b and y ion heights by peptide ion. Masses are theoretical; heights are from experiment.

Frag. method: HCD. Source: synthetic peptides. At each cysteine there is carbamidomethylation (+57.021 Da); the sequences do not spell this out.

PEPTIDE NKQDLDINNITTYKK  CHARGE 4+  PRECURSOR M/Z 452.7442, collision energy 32
147.113:242 <y1>
243.145:181 <b2>
243.619:95 <b4²⁺>
275.208:212 <y2>
300.161:12 <b5²⁺>
320.687:49 <y5²⁺>
357.674:23 <b6²⁺>
371.204:140 <b3>
377.229:20 <y6²⁺>
434.250:78 <y7²⁺>
438.271:192 <y3>
471.238:23 <b8²⁺>
486.231:999 <b4>
491.272:258 <y8²⁺>
528.259:13 <b9²⁺>
539.319:275 <y4>
547.814:94 <y9²⁺>
599.315:56 <b5>
605.327:167 <y10²⁺>
640.366:774 <y5>
714.342:263 <b6>
753.451:207 <y6>
827.426:25 <b7>
867.493:166 <y7>
941.469:30 <b8>
981.536:205 <y8>

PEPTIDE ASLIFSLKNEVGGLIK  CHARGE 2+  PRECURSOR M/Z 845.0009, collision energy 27
147.113:328 <y1>
159.076:33 <b2>
260.197:374 <y2>
272.160:492 <b3>
373.281:62 <y3>
385.245:525 <b4>
430.302:123 <y4>
479.290:22 <y9²⁺>
487.324:349 <y5>
532.313:171 <b5>
535.832:18 <y10²⁺>
552.308:17 <b10²⁺>
579.348:140 <y11²⁺>
586.392:266 <y6>
601.843:20 <b11²⁺>
619.345:133 <b6>
630.353:24 <b12²⁺>
652.882:826 <y12²⁺>
658.864:217 <b13²⁺>
709.424:642 <y13²⁺>
715.406:128 <b14²⁺>
732.429:92 <b7>
765.966:381 <y14²⁺>
771.948:32 <b15²⁺>
809.482:184 <y15²⁺>
829.478:710 <y8>
860.524:47 <b8>
957.573:686 <y9>
974.567:51 <b9>
1070.657:356 <y10>
1103.609:174 <b10>
1157.689:816 <y11>
1202.678:178 <b11>
1259.699:35 <b12>
1304.757:999 <y12>
1316.721:148 <b13>
1417.841:141 <y13>
1429.805:238 <b14>
1530.925:14 <y14>
1542.889:139 <b15>

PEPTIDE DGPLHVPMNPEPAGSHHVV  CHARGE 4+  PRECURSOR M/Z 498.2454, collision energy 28
118.086:191 <y1>
173.056:70 <b2>
217.155:66 <y2>
270.108:32 <b3>
318.167:27 <y6²⁺>
343.842:564 <y10³⁺>
353.685:29 <y7²⁺>
354.214:73 <y3>
358.690:231 <b7²⁺>
381.856:39 <y11³⁺>
402.212:999 <y8²⁺>
424.210:43 <b8²⁺>
457.887:118 <y13³⁺>
466.733:40 <y9²⁺>
481.232:380 <b9²⁺>
491.272:45 <y4>
515.259:828 <y10²⁺>
520.251:166 <b5>
529.758:57 <b10²⁺>
572.281:188 <y11²⁺>
619.320:545 <b6>
635.326:166 <y6>
686.327:183 <y13²⁺>
706.363:104 <y7>
716.373:44 <b7>
803.416:876 <y8>
847.413:226 <b8>
961.456:133 <b9>

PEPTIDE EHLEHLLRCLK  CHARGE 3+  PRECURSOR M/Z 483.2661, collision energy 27
147.113:55 <y1>
260.197:8 <y2>
267.109:199 <b2>
323.651:28 <b5²⁺>
345.210:15 <y5²⁺>
380.193:79 <b3>
401.752:69 <y6²⁺>
470.281:240 <y7²⁺>
509.235:11 <b4>
534.803:328 <y8²⁺>
576.329:15 <y4>
591.345:999 <y9²⁺>
594.801:36 <b9²⁺>
646.294:38 <b5>
651.343:99 <b10²⁺>
659.874:53 <y10²⁺>
689.413:80 <y5>
759.378:8 <b6>
802.497:59 <y6>
939.556:9 <y7>

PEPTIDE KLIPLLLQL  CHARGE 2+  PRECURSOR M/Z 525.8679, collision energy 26
132.102:184 <y1>
242.186:33 <b2>
260.160:280 <y2>
339.749:70 <b6²⁺>
355.270:718 <b3>
373.245:98 <y3>
396.291:111 <b7²⁺>
452.323:14 <b4>
460.321:27 <b8²⁺>
486.329:33 <y4>
599.413:9 <y5>
678.491:999 <b6>
696.465:628 <y6>
791.575:652 <b7>
809.549:32 <y7>
919.634:355 <b8>

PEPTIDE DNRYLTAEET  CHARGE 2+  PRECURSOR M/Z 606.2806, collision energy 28
120.066:597 <y1>
230.077:20 <b2>
249.108:242 <y2>
331.666:8 <b5²⁺>
378.151:93 <y3>
382.190:50 <b6²⁺>
386.178:119 <b3>
417.709:97 <b7²⁺>
449.188:32 <y4>
482.230:179 <b8²⁺>
546.751:55 <b9²⁺>
549.242:111 <b4>
550.235:75 <y5>
662.326:559 <b5>
663.320:131 <y6>
763.373:442 <b6>
834.410:633 <b7>
963.453:999 <b8>
982.484:11 <y8>
1092.496:337 <b9>